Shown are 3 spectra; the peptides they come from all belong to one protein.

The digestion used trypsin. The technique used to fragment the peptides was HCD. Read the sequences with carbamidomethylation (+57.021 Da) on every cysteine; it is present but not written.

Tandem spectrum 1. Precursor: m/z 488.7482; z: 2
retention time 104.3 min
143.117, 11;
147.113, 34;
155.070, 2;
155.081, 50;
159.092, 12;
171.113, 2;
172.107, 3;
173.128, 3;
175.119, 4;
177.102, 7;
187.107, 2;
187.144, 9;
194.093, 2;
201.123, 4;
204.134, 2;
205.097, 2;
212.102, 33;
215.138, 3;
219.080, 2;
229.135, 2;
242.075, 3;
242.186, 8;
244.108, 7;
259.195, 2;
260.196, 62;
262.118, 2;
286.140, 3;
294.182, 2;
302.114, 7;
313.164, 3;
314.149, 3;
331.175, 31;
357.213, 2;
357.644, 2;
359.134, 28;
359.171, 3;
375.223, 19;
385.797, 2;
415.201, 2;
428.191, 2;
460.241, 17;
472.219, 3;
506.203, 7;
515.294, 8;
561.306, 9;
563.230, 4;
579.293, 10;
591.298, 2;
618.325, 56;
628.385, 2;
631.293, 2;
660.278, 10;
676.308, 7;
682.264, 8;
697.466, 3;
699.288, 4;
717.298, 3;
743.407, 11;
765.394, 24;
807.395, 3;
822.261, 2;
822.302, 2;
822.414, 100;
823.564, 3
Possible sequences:
#1 GPGFGWDLK: high, 99%
Assigned peaks: 147.11 is y1 | 260.20 is y2 | 375.22 is y3 | 561.31 is y4 | 618.33 is y5 | 765.39 is y6 | 822.41 is y7 | 460.24 is y8++ | 155.08 is b2 | 212.10 is b3 | 359.17 is b4 | 717.30 is b7 | 242.19 is y2-H2O | 357.21 is y3-H2O | 194.09 is b3-H2O | 699.29 is b7-H2O | 331.18 is a4 | 177.10 is int(GF-CO) | 205.10 is int(GF) | 244.11 is int(GW) | 262.12 is int(GFG) | 302.11 is int(WD) | 359.13 is int(GWD) | 472.22 is int(GWDL) | 506.20 is int(FGWD) | 660.28 is int(PGFGWD) | 159.09 is immonium W

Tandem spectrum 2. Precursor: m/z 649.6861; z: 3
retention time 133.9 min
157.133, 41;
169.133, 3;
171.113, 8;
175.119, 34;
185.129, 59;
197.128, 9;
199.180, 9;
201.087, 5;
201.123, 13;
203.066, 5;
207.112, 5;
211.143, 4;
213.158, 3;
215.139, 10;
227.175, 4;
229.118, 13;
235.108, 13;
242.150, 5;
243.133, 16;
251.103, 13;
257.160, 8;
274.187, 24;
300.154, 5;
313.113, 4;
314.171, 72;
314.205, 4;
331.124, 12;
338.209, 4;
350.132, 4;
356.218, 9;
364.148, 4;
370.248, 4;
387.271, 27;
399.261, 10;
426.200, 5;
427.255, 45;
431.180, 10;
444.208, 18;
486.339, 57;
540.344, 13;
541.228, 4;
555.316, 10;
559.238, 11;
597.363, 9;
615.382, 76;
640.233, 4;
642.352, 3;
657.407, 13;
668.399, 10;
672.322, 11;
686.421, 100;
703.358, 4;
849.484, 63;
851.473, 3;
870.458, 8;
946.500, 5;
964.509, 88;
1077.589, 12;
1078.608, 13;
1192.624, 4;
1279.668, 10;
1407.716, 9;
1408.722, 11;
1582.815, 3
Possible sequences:
#1 ALEIIGASDIDYAEVLVR: high, 99%
Assigned peaks: 175.12 is y1 | 274.19 is y2 | 387.27 is y3 | 486.34 is y4 | 615.38 is y5 | 686.42 is y6 | 849.48 is y7 | 964.51 is y8 | 1077.59 is y9 | 1192.62 is y10 | 1279.67 is y11 | 1407.72 is y13 | 185.13 is b2 | 314.17 is b3 | 427.26 is b4 | 540.34 is b5 | 597.36 is b6 | 668.40 is b7 | 870.46 is b9 | 257.16 is y2-NH3 | 370.25 is y3-NH3 | 946.50 is y8-H2O | 157.13 is a2 | 399.26 is a4 | 171.11 is int(IG) | 199.18 is int(II-CO) | 201.09 is int(AE) | 201.12 is int(DI-CO) | 203.07 is int(SD) | 207.11 is int(YA-CO) | 213.16 is int(VL) | 215.14 is int(LE-CO) | 227.18 is int(II) | 229.12 is int(DI) | 235.11 is int(YA) | 242.15 is int(IGA) | 243.13 is int(LE) | 300.15 is int(AEV) | 331.12 is int(GASD) | 338.21 is int(LEI-H2O) | 356.22 is int(LEI) | 364.15 is int(YAE) | 431.18 is int(SDID) | 1408.72 is y13 13C

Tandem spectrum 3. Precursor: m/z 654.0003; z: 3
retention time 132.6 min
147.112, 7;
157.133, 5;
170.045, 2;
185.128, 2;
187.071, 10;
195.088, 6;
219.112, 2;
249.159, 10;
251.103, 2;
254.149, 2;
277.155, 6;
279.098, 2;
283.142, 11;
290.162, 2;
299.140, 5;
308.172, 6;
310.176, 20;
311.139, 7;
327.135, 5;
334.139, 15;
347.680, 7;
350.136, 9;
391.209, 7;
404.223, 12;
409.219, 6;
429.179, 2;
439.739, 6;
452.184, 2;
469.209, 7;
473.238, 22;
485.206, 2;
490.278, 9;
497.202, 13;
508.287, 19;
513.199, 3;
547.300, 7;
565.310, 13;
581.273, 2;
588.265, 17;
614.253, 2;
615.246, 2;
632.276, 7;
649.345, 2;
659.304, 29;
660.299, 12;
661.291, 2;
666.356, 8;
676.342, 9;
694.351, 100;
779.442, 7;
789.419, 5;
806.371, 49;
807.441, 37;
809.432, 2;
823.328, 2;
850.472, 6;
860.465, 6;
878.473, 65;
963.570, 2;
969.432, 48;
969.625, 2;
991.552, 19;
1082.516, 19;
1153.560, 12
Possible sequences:
#1 HGLTVGELALYFADYYK: high, 99%
Assigned peaks: 147.11 is y1 | 310.18 is y2 | 473.24 is y3 | 588.27 is y4 | 659.30 is y5 | 806.37 is y6 | 969.43 is y7 | 1082.52 is y8 | 1153.56 is y9 | 195.09 is b2 | 308.17 is b3 | 409.22 is b4 | 508.29 is b5 | 565.31 is b6 | 694.35 is b7 | 347.68 is b7++ | 807.44 is b8 | 404.22 is b8++ | 878.47 is b9 | 439.74 is b9++ | 991.55 is b10 | 290.16 is b3-H2O | 391.21 is b4-H2O | 490.28 is b5-H2O | 547.30 is b6-H2O | 676.34 is b7-H2O | 789.42 is b8-H2O | 860.47 is b9-H2O | 666.36 is a7 | 779.44 is a8 | 850.47 is a9 | 157.13 is int(LA-CO) | 185.13 is int(LA) | 187.07 is int(GE) | 219.11 is int(FA) | 249.16 is int(LY-CO) | 251.10 is int(DY-CO) | 277.16 is int(LY) | 279.10 is int(DY) | 283.14 is int(YF-CO) | 299.14 is int(YY-CO) | 311.14 is int(YF) | 327.14 is int(YY) | 334.14 is int(FAD) | 350.14 is int(ADY) | 497.20 is int(YFAD) | 513.20 is int(ADYY)

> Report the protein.
DUF1343 domain-containing protein (B9G79_17535, A0A1Z3NCQ0, Bdellovibrio bacteriovorus).

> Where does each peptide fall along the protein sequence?
HGLTVGELALYFADYYK (170-186), GPGFGWDLK (204-212), ALEIIGASDIDYAEVLVR (251-268).

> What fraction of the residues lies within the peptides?
44 of its 397 residues (11%).